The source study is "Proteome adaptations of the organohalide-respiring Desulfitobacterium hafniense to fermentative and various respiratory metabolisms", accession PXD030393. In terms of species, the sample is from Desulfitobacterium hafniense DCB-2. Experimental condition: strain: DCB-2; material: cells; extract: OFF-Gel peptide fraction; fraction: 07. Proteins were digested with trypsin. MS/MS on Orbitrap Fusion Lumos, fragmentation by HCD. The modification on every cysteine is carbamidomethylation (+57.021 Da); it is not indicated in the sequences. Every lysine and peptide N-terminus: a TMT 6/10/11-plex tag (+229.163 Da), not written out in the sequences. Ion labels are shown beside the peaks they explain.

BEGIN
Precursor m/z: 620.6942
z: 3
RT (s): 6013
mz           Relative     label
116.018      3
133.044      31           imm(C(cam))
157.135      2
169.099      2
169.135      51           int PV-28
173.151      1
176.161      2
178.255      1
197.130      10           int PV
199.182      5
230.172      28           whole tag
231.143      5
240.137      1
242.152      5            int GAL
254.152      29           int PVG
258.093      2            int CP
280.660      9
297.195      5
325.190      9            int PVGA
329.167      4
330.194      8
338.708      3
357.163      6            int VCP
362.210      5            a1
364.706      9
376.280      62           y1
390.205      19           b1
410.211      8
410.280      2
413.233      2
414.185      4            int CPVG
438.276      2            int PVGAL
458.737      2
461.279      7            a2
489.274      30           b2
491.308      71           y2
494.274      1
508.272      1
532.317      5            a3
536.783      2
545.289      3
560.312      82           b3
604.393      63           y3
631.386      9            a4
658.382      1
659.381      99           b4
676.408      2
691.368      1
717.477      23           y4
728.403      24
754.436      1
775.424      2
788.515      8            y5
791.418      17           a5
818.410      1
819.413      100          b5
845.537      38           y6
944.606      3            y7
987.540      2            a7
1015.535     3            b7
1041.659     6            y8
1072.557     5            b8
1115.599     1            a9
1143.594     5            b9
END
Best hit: CVAVCPVGALIDK
ID confidence: firm, 99%
Could also be: none
Molecular formula: C76[13C]8H144N18[15N]2O22S2 | Mass error: +10.4 ppm | Share of listed intensity explained: 88% | Taxon: Desulfitobacterium hafniense | Precursor neutral mass: 1859.061 Da | Stretches of unproven order: none